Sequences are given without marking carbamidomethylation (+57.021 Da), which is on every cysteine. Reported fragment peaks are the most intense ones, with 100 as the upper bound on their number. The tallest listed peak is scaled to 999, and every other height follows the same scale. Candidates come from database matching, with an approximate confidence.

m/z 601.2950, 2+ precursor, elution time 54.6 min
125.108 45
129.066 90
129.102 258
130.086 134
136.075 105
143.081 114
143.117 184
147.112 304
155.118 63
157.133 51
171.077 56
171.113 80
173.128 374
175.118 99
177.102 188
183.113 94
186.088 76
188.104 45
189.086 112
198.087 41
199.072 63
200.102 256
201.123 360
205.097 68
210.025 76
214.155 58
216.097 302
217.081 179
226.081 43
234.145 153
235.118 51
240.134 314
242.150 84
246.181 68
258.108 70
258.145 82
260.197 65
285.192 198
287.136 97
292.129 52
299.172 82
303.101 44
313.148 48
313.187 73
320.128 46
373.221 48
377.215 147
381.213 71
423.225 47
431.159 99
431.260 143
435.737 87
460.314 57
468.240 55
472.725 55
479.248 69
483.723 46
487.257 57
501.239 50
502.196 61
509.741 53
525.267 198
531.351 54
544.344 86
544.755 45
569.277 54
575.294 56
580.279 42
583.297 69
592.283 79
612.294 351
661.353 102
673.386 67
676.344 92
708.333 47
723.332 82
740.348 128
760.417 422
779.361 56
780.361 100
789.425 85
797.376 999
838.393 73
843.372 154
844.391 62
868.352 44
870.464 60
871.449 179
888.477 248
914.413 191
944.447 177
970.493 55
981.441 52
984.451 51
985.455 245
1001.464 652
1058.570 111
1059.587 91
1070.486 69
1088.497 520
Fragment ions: y1 (147.112) | y2 (234.145) | y3 (381.213) | y4 (468.240) | y5 (525.267) | y6 (612.294) | y7 (740.348) | y8 (797.376) | y9 (944.447) | y9++ (472.725) | y10 (1001.464) | y10++ (501.239) | y11 (1088.497) | y11++ (544.755) | b2 (201.123) | b3 (258.145) | y1-H2O (129.102) | y1-NH3 (130.086) | y7-NH3 (723.332) | y8-H2O (779.361) | y8-NH3 (780.361) | y10-NH3 (984.451) | y11-H2O (1070.486) | b2-H2O (183.113) | b3-H2O (240.134) | a2 (173.128) | precursor-H2O++ (592.283) | internal GF-CO (177.102) | internal GQ (186.088) | internal QS-CO (188.104) | internal QS-H2O (198.087) | internal GF (205.097) | internal QS (216.097) | internal SGF (292.129)
Best hit: LSGFGQSGSFSK
ID confidence: 0.99
Modified residues: none | Error: -1.7 ppm | Order not fixed by the main ion series: none
Probable second peptide in the scan: AAGLQSEIGQVK/2 at m/z 600.83, with b2 (143.081) | b3 (200.102) | y2 (246.181) | b4 (313.187) | y4 (431.260) | y5 (544.344) | y6 (673.386) | y7 (760.417) | y8 (888.477)

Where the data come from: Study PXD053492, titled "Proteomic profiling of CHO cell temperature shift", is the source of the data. Organism(s): Cricetulus griseus. Sample details: strain: CHO-K1 (monoclonal antibody producing); material: cells; medium: SFM-II; treatment: temperature shift to 31 °C. The enzyme used for digestion was trypsin. Precursors were fragmented using HCD; instrument: Orbitrap Eclipse.